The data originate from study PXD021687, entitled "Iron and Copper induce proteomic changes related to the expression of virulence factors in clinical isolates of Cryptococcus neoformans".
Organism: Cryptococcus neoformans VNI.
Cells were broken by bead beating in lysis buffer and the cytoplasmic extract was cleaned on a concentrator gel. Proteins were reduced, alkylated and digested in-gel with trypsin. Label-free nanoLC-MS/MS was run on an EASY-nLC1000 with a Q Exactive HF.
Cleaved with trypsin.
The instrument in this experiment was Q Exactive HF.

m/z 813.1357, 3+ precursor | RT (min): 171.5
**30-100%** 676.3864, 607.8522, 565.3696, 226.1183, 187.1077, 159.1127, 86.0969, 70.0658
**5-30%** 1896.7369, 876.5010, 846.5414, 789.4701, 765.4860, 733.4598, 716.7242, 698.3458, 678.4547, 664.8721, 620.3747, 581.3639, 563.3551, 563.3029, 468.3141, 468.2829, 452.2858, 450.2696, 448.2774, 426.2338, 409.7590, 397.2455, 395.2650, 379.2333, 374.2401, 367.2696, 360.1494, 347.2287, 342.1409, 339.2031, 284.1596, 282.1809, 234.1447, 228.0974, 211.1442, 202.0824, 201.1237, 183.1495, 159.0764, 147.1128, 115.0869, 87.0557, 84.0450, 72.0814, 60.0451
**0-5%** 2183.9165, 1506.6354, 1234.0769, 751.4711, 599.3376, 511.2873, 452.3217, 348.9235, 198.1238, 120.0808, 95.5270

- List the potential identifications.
  SVPLALGLISASNPQLSILDTLSK
Confidence in the match: firm

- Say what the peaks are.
  60.05 [a1] | 70.07 [immonium P] | 72.08 [immonium V] | 84.05 [immonium Q-NH3] | 86.10 [immonium L/I] | 87.06 [immonium N] | 147.11 [y1] | 159.08 [internal SA] | 159.11 [a2] | 183.15 [internal PL-CO] | 187.11 [b2] | 198.12 [internal PQ-CO] | 201.12 [internal IS] | 202.08 [internal SN] | 211.14 [internal PL] | 226.12 [internal PQ] | 234.14 [y2] | 282.18 [internal PLA] | 284.16 [b3] | 339.20 [internal PQL] | 347.23 [y3] | 360.15 [internal SASN] | 379.23 [b4-H2O] | 395.27 [internal PLAL] | 397.25 [b4] | 426.23 [internal PQLS] | 448.28 [y4] | 450.27 [b5-H2O] | 452.29 [internal PLALG] | 468.28 [b5] | 563.30 [y5] | 563.36 [b6-H2O] | 565.37 [internal PLALGL] | 581.36 [b6] | 599.34 [y11-NH3^2+] | 607.85 [y11^2+] | 620.37 [b7-H2O] | 664.87 [y12^2+] | 676.39 [y6] | 733.46 [b8-H2O] | 751.47 [b8] | 789.47 [y7] | 846.54 [b9-H2O] | 876.50 [y8]

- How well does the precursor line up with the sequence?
  The expected m/z is 813.1353, making the error +0.5 ppm.

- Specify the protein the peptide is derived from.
  26S proteasome regulatory subunit RPN1 (CNAG_07863, J9W0R4), residues 784 to 807.

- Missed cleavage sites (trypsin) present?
  No missed cleavages.

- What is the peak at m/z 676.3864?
  Ion y6 is the peak at m/z 676.3864: the last 6 residues (LDTLSK), charge 1+.